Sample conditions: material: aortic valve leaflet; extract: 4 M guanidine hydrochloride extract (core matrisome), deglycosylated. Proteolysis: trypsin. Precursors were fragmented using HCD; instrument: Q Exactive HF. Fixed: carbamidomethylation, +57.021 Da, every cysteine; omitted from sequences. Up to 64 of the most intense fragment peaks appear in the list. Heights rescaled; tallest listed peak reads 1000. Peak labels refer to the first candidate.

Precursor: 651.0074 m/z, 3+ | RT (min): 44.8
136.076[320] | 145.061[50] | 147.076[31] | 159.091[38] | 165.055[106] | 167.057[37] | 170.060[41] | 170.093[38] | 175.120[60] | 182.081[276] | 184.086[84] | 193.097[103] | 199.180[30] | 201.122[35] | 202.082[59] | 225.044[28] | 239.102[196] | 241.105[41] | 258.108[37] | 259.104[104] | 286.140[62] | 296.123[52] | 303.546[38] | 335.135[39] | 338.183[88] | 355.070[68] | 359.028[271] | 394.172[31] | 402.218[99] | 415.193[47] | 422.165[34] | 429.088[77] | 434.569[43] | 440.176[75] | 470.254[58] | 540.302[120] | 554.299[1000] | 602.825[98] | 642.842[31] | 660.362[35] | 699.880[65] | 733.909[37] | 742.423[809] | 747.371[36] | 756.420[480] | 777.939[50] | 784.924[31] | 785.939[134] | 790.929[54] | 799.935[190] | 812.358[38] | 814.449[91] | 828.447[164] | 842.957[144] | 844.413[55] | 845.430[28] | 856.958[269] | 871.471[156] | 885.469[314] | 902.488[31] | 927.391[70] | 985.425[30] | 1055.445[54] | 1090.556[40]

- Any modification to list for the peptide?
  No, none.

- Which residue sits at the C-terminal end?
  Y = tyrosine.

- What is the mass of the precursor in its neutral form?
  1950.000 Da = 3 × (m/z − 1.00728).

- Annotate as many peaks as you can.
  * 182.081 = y1
* 239.102 = y2
* 296.123 = y3
* 440.176 = y5
* 747.371 = y8
* 844.413 = y9
* 415.193 = b3
* 470.254 = b8++
* 554.299 = b10++
* 602.825 = b11++
* 699.880 = b13++
* 756.420 = b14++
* 799.935 = b15++
* 828.447 = b16++
* 856.958 = b17++
* 885.469 = b18++
* 335.135 = y4-H2O
* 422.165 = y5-H2O
* 1090.556 = b10-NH3
* 642.842 = b12-NH3++
* 790.929 = b15-H2O++
* 145.061 = int. SG
* 201.122 = int. SL
* 202.082 = int. SGG
* 259.104 = int. SGGG
* 136.076 = imm. Y

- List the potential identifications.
    REEAPSLRPAPPPISGGGY (99%)

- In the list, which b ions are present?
  b3, b8, b10, b11, b13, b14, b15, b16, b17 and b18.

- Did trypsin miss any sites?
  1 left uncut: after R1.

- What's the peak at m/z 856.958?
  m/z 856.958, ion b17++, the first 17 residues (REEAPSLRPAPPPISGG), charge 2+.